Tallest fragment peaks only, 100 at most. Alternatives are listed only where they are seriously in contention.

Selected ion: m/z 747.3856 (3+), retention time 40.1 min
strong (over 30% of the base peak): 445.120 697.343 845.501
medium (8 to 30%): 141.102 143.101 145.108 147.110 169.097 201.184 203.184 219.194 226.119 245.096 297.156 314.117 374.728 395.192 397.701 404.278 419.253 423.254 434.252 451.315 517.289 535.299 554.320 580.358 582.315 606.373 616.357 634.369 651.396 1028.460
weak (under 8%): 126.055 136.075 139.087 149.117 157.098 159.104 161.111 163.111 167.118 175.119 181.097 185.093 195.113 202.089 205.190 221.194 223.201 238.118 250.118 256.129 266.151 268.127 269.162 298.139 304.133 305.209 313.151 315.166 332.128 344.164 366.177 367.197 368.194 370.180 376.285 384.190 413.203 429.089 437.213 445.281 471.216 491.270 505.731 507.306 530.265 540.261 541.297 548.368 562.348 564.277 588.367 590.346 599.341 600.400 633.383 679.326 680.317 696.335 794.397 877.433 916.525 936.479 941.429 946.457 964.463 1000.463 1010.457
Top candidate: (itraq8)-NYDPM(ox)SPAGAAPPAEK(itraq8) (confidence 99%)
Mods: an iTRAQ 8-plex tag on the N-terminus, oxidation on M5 and an iTRAQ 8-plex tag on K16 | Chemical formula: C84[13C]14H154N24[15N]2O31S | Calculated mass: 2239.1404 Da | Explained intensity: 49% | Cleavages seen: 11 of 15 | Observed mass: 2239.135 Da
Assigned peaks:
imm. Y 136.075
internal PAG 226.119
internal SPA-H2O 238.118
internal SPA 256.129
internal APP 266.151
internal PAGA 297.156
internal PAE 298.139
tag ion 305.209
internal SPAG 313.151
internal PM(ox)S-H2O 314.117
internal PM(ox)S 332.128
internal PAGAA 368.194
y4²⁺ 374.728
internal PPAE 395.192
b1 419.253
y5²⁺ 423.254
y1 451.315
a2 554.320
y2-H2O 562.348
y2 580.358
b2 582.315
y3-H2O 633.383
y3-NH3 634.369
y3 651.396
b3-H2O 679.326
b3-NH3 680.317
b3 697.343
b4 794.397
y5 845.501
b5-CH4SO 877.433
b5 941.429
b6-CH4SO 964.463
a6 1000.463
b6-H2O 1010.457
b6 1028.460

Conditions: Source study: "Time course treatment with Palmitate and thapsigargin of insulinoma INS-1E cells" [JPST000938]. Sample organism: Rattus rattus. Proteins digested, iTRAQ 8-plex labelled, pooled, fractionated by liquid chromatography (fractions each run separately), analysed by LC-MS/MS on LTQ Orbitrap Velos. Conditions of this sample: material: INS-1E insulinoma cells; strain: INS-1E. Proteins were proteolysed with trypsin. The instrument was LTQ Orbitrap Velos, and the fragmentation method was HCD.